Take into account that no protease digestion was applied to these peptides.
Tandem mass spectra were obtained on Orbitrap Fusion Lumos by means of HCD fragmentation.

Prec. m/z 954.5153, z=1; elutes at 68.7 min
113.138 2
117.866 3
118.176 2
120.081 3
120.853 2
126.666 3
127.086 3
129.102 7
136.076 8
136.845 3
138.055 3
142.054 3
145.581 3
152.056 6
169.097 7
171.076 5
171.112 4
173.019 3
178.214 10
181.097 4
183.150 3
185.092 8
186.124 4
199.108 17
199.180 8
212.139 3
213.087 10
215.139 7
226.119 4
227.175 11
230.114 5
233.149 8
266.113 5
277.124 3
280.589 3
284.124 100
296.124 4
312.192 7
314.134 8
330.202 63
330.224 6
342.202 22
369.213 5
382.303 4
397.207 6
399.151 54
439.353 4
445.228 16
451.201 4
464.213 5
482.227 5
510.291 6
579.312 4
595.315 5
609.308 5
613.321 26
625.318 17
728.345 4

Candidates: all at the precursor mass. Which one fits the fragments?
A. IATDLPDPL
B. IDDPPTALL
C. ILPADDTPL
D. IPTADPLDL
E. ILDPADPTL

Choice E, ILDPADPTL. The matched b and y ions number 0 for A, 0 for B, 6 for C, 2 for D and 9 for E.

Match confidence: secure, 99%
Peak assignments: DPA internal 284.124, y3 330.202, DPAD internal 399.151, y6 613.321, b3 342.202, b6 625.318, y4 445.228, b2 227.175, y2 233.149, DPT internal 314.134, a2 199.180, y2-18 215.139, y3-18 312.192, LDPA internal 397.207, b5 510.291, PADPT internal 482.227, y7 728.345, DPT-18 internal 296.124